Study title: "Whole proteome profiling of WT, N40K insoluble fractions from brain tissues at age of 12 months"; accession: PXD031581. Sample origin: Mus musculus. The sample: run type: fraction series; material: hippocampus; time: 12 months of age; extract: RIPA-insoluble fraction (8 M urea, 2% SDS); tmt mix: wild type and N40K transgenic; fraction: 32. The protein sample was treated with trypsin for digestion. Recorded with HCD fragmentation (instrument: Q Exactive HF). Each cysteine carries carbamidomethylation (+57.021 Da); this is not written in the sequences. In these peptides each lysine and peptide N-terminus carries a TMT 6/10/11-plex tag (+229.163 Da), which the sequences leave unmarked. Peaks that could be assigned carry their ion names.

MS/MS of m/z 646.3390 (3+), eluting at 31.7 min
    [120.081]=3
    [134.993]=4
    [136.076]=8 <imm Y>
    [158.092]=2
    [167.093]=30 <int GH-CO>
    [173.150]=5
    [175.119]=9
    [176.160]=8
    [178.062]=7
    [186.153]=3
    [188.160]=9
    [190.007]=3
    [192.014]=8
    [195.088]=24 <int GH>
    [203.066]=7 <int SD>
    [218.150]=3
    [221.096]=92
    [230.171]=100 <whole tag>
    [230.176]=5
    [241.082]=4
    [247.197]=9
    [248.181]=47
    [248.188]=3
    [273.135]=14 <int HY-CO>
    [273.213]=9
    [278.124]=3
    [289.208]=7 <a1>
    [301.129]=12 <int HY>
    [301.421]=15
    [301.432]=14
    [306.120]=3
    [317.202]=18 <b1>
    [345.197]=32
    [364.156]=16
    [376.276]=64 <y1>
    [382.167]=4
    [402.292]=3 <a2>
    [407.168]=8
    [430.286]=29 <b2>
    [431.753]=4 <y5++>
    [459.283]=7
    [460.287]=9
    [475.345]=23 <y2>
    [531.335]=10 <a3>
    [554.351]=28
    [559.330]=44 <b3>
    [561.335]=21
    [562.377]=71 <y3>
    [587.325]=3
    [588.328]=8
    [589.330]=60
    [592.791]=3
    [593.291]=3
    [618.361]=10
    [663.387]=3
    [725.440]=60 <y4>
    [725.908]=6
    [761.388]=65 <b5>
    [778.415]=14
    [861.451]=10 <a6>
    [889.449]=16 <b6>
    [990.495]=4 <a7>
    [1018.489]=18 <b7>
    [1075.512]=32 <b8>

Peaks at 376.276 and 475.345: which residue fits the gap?
The observed gap, 99.069, agrees with the residue mass of valine (V), 99.068.

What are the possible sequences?
SLESDQEGHYSVK 99%

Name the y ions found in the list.
y1, y2, y3, y4 and y5.

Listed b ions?
b1, b2, b3, b5, b6, b7 and b8.

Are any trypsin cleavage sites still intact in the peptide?
None were missed.